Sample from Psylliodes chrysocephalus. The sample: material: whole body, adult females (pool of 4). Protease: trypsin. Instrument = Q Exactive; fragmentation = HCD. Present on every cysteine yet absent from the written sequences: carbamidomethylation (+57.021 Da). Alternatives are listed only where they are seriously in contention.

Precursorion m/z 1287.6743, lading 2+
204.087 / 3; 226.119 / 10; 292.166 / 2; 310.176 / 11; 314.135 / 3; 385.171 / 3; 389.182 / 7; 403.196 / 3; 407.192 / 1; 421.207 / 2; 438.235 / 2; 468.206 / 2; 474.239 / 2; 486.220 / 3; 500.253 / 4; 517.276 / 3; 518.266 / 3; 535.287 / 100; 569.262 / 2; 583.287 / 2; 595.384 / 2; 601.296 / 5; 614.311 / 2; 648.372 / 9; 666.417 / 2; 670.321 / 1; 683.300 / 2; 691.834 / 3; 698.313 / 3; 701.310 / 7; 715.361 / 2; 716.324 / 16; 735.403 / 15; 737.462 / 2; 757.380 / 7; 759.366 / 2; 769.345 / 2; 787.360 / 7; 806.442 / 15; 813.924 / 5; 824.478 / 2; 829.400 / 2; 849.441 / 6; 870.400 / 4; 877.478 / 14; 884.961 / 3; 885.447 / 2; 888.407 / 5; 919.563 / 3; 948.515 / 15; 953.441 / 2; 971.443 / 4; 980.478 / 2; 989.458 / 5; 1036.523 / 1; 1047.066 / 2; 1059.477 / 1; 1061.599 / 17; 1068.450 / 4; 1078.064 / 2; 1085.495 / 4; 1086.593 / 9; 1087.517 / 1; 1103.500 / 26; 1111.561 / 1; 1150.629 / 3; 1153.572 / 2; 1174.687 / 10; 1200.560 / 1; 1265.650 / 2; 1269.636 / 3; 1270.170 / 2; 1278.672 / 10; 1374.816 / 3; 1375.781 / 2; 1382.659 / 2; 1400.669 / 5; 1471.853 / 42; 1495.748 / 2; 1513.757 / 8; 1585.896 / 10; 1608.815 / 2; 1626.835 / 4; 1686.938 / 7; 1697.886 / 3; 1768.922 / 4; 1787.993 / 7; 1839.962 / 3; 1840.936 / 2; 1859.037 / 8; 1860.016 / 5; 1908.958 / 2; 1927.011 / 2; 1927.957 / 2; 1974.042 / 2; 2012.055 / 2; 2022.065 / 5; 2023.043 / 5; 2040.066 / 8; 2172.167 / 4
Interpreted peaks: y4 535.287; y14 1471.853; b10 1103.500; y10 1061.599; b6 716.324; y6 735.403; y9 948.515; y7 806.442; y8 877.478; y2 310.176; y15 1585.896; internal PQ 226.119; prec-H2O²⁺ 1278.672; y11 1174.687; y5 648.372; b20 2040.066; y18 1859.037; b14 1513.757; b7 787.360; y17 1787.993; b14²⁺ 757.380; internal PQY 389.182; y16 1686.938; b16²⁺ 849.441; b20-H2O 2022.065; b13 1400.669; b9 989.458; b20-NH3 2023.043; b8 888.407; b5 601.296; b15²⁺ 813.924; b9-H2O 971.443; b15 1626.835; b4 500.253; b10-H2O 1085.495; b8-H2O 870.400; b17 1768.922; y21 2172.167; y22²⁺ 1150.629; internal PTDAT 486.220; internal PTDA 385.171; b16 1697.886; b13-H2O²⁺ 691.834; b18 1839.962; y4-H2O 517.276; b6-H2O 698.313; internal PTD 314.135; b17²⁺ 884.961; b3 403.196; y4-NH3 518.266; y19 1974.042; b7-H2O 769.345; b5-H2O 583.287; b19-H2O 1908.958; b13-H2O 1382.659; a7 759.366; b14-H2O 1495.748; internal PSLILA 595.384; y3 438.235; y2-H2O 292.166; b15-H2O 1608.815; y21-NH3²⁺ 1078.064; y3-NH3 421.207; b11 1200.560
Hits: {"[Gln->pyro-Glu]-QYKPTDATTNPSLILAAASLPQYK": "99%"}
Modified residues: cyclisation to pyroglutamate on the N-terminus | Share of listed intensity explained: 86% | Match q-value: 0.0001 | Protein's organism: Psylliodes chrysocephalus | Neutral mass: 2573.334 Da